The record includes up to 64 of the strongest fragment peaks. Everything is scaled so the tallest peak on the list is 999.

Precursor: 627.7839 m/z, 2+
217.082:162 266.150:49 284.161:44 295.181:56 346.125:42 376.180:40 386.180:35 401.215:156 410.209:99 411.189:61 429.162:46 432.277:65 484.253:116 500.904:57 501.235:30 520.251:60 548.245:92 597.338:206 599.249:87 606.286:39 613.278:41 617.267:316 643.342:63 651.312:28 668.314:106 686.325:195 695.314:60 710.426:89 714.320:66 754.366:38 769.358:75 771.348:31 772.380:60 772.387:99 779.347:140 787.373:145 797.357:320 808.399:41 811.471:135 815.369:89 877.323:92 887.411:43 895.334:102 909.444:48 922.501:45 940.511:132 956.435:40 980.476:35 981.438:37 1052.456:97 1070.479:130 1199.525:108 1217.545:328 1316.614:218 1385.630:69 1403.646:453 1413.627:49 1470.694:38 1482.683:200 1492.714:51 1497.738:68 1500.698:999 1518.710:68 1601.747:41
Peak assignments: b2 = 217.082, b3 = 346.125, y3 = 401.215, b4-H2O = 429.162, y4-H3PO4 = 484.253, y5-H3PO4 = 597.338, y5 = 695.314, y6-H3PO4 = 710.426, y6 = 808.399, y7-H3PO4 = 811.471, y7 = 909.444, y8-H3PO4 = 940.511
Rank 1: SEETLLT(+79.97)PER
Estimated probability: 0.99
PTMs: phosphorylation on T7 | Monoisotopic mass: 1253.5541 Da | Precursor error: -0.6 ppm | Cleavages seen: 5 of 9 | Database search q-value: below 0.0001 | Source protein: Rho GTPase-activating protein 11A (ARHGAP11A, Q6P4F7) | Organism: Homo sapiens | Observed mass: 1253.553 Da | Order not shown by the fragments: S1-E2, L6-T7, P8-R10

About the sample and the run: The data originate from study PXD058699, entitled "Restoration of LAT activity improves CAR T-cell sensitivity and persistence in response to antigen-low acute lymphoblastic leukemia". The specimen is from Homo sapiens. The study asks why CD22BBz CAR T-cells respond poorly to antigen-low leukemia, using SILAC phosphoproteomics. CD22BBz CAR Jurkat cells were co-incubated for 15 minutes with NALM6 cells expressing wild-type or low CD22. Heavy and light CAR-Jurkat cells were mixed per replicate, with label-flip in two of four replicates. Enzyme: trypsin. Run on Q Exactive HF-X. Where isotope peaks gave a fragment's charge, it was converted to its singly charged m/z.